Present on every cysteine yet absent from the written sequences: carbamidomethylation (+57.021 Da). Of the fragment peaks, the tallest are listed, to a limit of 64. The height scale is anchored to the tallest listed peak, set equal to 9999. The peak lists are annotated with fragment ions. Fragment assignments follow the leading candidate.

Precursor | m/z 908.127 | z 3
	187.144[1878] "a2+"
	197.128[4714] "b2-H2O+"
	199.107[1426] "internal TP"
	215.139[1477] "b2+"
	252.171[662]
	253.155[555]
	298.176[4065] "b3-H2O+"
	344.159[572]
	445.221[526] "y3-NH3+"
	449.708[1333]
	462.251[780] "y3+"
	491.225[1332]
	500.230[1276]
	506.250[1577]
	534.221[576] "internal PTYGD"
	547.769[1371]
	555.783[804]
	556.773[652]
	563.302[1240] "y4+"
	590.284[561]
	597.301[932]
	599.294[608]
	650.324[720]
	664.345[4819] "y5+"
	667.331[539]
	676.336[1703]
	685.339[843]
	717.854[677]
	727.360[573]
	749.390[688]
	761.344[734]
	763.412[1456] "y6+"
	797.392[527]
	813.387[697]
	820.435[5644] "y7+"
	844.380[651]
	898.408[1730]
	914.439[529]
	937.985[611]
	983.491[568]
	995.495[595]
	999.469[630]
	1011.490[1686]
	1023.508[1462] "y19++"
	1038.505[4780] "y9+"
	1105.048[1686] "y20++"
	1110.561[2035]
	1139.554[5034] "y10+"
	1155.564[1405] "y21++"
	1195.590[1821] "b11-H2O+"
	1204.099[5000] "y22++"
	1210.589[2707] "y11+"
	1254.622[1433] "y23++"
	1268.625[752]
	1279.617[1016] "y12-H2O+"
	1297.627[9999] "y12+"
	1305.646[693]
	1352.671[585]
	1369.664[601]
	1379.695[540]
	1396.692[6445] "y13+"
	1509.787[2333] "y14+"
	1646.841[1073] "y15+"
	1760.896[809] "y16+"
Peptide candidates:
1. LTTPTYGDLNHLVSATMSGVTTCLR(me): 90%
Mods: methylation on R25 | Molecular formula: C116H192N32O39S2 | Matched intensity: 70% | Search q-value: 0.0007 | Measured neutral mass: 2721.359 Da | Order not fixed by the main ion series: L1-T2, G7-L9, M17-S18, C23-R25

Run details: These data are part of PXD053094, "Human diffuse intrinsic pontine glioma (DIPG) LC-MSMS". Source organism: Homo sapiens. Experimental condition: material: anti-Flag immunoprecipitate from whole-cell lysate; extract: Flag affinity pull-down, SDS-PAGE gel bands. The proteins were cleaved with trypsin. Instrument used: Q Exactive HF. Fragmentation used: HCD.